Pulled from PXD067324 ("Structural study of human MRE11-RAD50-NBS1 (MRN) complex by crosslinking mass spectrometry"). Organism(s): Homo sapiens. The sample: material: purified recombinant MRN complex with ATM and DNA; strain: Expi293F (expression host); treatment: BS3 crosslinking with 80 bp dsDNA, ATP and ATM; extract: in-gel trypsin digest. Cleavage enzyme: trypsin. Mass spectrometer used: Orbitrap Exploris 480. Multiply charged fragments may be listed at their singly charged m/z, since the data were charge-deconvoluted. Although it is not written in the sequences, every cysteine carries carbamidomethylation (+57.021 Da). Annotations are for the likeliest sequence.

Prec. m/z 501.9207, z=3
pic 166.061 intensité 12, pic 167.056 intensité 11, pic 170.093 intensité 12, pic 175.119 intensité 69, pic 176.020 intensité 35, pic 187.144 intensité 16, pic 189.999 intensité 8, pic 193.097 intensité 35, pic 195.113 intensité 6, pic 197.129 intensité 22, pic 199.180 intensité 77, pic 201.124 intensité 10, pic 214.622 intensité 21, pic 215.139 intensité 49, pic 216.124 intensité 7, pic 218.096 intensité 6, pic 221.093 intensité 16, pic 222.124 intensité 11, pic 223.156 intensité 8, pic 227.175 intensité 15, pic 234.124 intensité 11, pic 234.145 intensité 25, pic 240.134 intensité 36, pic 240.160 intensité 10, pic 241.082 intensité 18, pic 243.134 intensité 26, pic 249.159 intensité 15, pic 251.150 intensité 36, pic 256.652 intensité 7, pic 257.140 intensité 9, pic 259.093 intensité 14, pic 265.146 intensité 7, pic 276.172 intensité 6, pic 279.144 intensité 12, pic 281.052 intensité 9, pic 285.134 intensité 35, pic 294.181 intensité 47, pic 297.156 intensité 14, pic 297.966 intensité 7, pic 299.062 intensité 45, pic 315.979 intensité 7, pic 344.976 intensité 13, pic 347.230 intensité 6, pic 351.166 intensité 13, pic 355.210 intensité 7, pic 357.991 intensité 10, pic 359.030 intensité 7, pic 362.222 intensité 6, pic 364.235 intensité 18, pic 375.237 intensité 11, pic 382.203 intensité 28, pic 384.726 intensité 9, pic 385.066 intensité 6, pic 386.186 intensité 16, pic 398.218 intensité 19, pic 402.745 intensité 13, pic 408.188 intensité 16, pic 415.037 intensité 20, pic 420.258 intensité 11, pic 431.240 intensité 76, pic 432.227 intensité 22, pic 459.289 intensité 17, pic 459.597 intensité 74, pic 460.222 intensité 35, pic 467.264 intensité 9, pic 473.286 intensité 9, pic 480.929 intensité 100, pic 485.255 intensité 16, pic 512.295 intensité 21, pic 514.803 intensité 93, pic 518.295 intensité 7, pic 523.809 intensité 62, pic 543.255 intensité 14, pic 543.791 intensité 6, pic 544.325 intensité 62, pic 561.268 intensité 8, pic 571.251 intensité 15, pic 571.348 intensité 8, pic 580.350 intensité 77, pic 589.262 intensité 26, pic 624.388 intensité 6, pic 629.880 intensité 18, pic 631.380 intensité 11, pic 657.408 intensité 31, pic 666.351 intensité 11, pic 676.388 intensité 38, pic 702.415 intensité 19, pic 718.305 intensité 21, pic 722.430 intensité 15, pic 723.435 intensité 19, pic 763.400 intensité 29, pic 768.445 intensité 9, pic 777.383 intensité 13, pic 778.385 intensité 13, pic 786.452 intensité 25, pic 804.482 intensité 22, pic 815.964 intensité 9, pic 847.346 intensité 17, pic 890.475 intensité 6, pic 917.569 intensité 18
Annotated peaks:
| m/z | ion |
|---|---|
| 294.181 | y2 +FK |
| 431.240 | y3 +H |
| 216.124 | y3++ |
| 544.325 | y4 +I |
| 657.408 | y5 +I |
| 786.452 | y6 +E |
| 240.134 | b2 +(pyro)-QK |
| 297.156 | b3 +G |
| 460.222 | b4 +Y |
| 589.262 | b5 +E |
| 718.305 | b6 +E |
| 847.346 | b7 +E |
| 276.172 | y2-H2O |
| 768.445 | y6-H2O |
| 384.726 | y6-H2O++ |
| 222.124 | b2-H2O |
| 279.144 | b3-H2O |
| 571.251 | b5-H2O |
| 432.227 | a4 |
| 561.268 | a5 |
| 364.235 | internal IIH |
| 398.218 | internal IHF |
Proposed peptides:
#1 (pyro)-QKGYEEEIIHFK - 0.99
Modifications: cyclisation to pyroglutamate on the N-terminus; Chemical formula: C70H102N16O21; Theoretical neutral mass: 1502.7405 Da; Precursor mass error: -0.2 ppm; Bond coverage: 9 of 11; Neutral mass: 1502.740 Da